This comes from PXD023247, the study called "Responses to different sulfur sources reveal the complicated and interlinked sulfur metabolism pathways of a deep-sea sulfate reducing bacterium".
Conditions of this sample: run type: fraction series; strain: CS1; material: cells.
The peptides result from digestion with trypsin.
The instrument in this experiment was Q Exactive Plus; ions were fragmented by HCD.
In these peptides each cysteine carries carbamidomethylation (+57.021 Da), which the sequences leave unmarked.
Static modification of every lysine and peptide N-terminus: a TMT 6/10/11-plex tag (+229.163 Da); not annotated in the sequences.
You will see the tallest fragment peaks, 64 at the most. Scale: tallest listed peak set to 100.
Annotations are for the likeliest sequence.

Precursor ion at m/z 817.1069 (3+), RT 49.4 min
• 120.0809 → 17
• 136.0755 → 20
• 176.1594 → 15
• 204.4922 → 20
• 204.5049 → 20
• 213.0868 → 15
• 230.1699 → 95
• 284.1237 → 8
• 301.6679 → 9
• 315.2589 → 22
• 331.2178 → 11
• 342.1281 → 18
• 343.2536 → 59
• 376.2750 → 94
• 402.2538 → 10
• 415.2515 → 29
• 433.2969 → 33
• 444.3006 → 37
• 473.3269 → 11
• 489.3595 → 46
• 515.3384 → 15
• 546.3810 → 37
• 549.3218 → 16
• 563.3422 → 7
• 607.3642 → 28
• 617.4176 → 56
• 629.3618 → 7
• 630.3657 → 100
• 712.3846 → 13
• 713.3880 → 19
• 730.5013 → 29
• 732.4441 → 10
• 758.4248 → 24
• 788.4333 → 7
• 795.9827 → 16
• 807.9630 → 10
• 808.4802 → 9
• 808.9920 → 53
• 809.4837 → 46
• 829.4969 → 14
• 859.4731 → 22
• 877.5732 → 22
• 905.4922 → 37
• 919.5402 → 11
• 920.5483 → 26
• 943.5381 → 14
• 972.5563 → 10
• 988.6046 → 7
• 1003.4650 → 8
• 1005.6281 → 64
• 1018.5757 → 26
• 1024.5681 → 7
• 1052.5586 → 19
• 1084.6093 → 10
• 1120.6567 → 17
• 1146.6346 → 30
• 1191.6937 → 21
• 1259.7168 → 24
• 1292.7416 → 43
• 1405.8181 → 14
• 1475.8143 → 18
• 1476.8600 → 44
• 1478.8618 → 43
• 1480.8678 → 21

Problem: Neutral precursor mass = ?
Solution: Evaluating 3 × (m/z − 1.00728) gives 2448.299 Da.

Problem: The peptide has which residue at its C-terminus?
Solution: Lysine, written K.

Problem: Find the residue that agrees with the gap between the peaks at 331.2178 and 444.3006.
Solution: gap=113.0828; residue=leucine or isoleucine (L/I); residue mass=113.0841

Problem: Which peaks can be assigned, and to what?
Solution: 376.28 [y(1)], 433.30 [y(2)], 546.38 [y(3)], 617.42 [y(4)], 732.44 [y(5)], 829.50 [y(6)], 415.25 [y(6)²⁺], 943.54 [y(8)], 331.22 [b(1)], 444.30 [b(2)], 607.36 [b(3)], 905.49 [b(7)], 1052.56 [b(8)], 1024.57 [a(8)], 284.12 [internal PN[Deamidated]A], 342.13 [internal PDE], 120.08 [Imm-F], 136.08 [Imm-Y], 230.17 [cleaved tag]

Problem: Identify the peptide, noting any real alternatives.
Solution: {"TLYPGSGFPDELGGPN[Deamidated]ALGK": 0.99}